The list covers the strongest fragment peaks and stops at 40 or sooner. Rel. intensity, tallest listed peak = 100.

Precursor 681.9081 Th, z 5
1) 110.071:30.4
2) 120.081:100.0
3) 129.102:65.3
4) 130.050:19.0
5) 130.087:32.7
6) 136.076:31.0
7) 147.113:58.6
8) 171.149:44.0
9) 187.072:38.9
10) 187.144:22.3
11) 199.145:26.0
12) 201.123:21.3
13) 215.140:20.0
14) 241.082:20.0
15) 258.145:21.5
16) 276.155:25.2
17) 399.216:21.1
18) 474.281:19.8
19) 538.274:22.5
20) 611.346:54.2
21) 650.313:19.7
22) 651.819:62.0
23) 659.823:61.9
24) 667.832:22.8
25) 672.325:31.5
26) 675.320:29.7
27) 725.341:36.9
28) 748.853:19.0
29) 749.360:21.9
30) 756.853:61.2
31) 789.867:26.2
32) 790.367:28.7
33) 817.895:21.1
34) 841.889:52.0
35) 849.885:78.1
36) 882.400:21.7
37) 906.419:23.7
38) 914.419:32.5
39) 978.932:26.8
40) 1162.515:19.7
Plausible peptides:
* RAFVHWYVGEGM[Oxidation]EEGEFSEAREDM[Oxidation]AALEK (prob. 0.90)
Modifications: oxidation on M12 and oxidation on M24
Elemental formula: C148H217N39O50S2
Theoretical neutral mass: 3404.5078 Da
Neutral mass: 3404.504 Da
Order not fixed by the main ion series: R1-V4, Y7-G11, G15-E16, F17-L27
Annotated peaks:
110.071  immonium H
120.081  immonium F
129.102  y1-H2O
130.087  y1-NH3
136.076  immonium Y
147.113  y1
187.072  int GE
258.145  y2-H2O
276.155  y2
399.216  b6++
474.281  b4
611.346  b5
651.819  b11++
725.341  b12++
756.853  y13++
789.867  b13++
790.367  b13++ M+1
849.885  y15++
914.419  y16++
978.932  y17++

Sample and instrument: Organisms in this study: Homo sapiens and Mus musculus. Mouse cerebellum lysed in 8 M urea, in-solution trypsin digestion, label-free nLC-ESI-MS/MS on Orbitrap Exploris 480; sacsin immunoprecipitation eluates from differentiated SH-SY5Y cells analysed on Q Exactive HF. Experimental condition: strain: C57BL/6; material: cerebellum; genotype: wild type; extract: whole tissue lysate (8 M urea); method: Orbitrap Exploris 480. Digestion was done with trypsin. Tandem mass spectra were obtained by HCD.